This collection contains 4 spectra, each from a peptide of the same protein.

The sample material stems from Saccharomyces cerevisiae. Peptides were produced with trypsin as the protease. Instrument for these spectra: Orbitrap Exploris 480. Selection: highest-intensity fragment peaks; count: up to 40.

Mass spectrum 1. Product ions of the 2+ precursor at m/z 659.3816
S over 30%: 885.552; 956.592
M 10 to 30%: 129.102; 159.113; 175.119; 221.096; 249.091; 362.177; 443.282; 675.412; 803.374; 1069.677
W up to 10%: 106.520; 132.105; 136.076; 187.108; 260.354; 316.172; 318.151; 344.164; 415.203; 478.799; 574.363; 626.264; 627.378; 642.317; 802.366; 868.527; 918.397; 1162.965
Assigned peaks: 175.12 -> y1+, 574.36 -> y5+, 675.41 -> y6+, 885.55 -> y8+, 443.28 -> y8++, 956.59 -> y9+, 478.80 -> y9++, 1069.68 -> y10+, 249.09 -> b2+, 362.18 -> b3+, 868.53 -> y8-NH3+, 344.16 -> b3-H2O+, 415.20 -> b4-H2O+, 221.10 -> a2+
Top candidate: M[Oxidation]TIAPITGTIKR
Match confidence: secure, 99%
Competing matches: -

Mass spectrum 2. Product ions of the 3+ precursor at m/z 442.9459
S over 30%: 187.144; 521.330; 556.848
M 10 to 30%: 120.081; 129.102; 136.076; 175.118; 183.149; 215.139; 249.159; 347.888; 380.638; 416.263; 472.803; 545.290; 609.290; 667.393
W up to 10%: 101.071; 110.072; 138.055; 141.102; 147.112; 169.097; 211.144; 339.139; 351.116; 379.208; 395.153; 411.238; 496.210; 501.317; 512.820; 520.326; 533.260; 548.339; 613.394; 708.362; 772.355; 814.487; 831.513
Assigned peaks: 175.12 -> y1+, 831.51 -> y7+, 416.26 -> y7++, 472.80 -> y8++, 521.33 -> y9++, 347.89 -> y9+++, 556.85 -> y10++, 613.39 -> y11++, 215.14 -> b2+, 814.49 -> y7-NH3+, 512.82 -> y9-NH3++, 548.34 -> y10-NH3++, 187.14 -> a2+, 141.10 -> int AP-CO, 169.10 -> int AP, 183.15 -> int PI-CO, 211.14 -> int PI
Top candidate: TIAPITGTIKRR
Match confidence: secure, 99%
Competing matches: -

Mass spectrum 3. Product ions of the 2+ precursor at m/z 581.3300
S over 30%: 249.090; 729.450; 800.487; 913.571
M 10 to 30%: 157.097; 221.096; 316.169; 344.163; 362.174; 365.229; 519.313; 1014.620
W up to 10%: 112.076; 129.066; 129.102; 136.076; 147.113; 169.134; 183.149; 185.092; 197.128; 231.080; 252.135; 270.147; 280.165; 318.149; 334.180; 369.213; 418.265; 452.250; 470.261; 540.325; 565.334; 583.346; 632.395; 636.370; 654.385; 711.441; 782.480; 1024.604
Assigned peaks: 147.11 -> y1+, 418.27 -> y4+, 519.31 -> y5+, 632.40 -> y6+, 729.45 -> y7+, 365.23 -> y7++, 800.49 -> y8+, 913.57 -> y9+, 1014.62 -> y10+, 249.09 -> b2+, 362.17 -> b3+, 129.10 -> y1-H2O+, 711.44 -> y7-H2O+, 782.48 -> y8-H2O+, 185.09 -> b2-CH4SO+, 231.08 -> b2-H2O+, 344.16 -> b3-H2O+, 369.21 -> b4-CH4SO+, 221.10 -> a2+, 334.18 -> a3+, 470.26 -> int PITGT, 583.35 -> int PITGTI
Top candidate: M[Oxidation]TIAPITGTIK
Match confidence: secure, 99%
Competing matches: -

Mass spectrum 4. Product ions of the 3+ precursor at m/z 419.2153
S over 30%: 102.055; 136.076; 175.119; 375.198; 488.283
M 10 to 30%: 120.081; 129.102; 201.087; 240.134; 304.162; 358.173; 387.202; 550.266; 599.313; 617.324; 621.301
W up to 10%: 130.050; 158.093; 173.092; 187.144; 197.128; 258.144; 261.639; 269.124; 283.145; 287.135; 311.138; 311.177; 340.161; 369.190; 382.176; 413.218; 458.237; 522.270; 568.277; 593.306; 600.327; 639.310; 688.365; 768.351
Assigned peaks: 175.12 -> y1+, 304.16 -> y2+, 375.20 -> y3+, 488.28 -> y4+, 617.32 -> y5+, 688.37 -> y6+, 258.14 -> b2+, 568.28 -> b4+, 639.31 -> b5+, 768.35 -> b6+, 158.09 -> y1-NH3+, 287.14 -> y2-NH3+, 358.17 -> y3-NH3+, 599.31 -> y5-H2O+, 240.13 -> b2-H2O+, 387.20 -> b3-H2O+, 550.27 -> b4-H2O+, 621.30 -> b5-H2O+, 102.06 -> a1+, 173.09 -> int AE-CO, 201.09 -> int AE, 283.15 -> int FY-CO, 311.14 -> int FY, 382.18 -> int FYA, 120.08 -> F immonium, 136.08 -> Y immonium
Top candidate: EKFYAELAER
Match confidence: secure, 99%
Competing matches: -

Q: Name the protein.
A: Cytochrome c oxidase subunit 9, mitochondrial (COX9, P07255).

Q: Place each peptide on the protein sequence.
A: MTIAPITGTIK (1-11), MTIAPITGTIKR (1-12), TIAPITGTIKRR (2-13), EKFYAELAER (45-54).

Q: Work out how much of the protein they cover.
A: Of the 59 residues in the protein, the peptides cover 23, or 39%.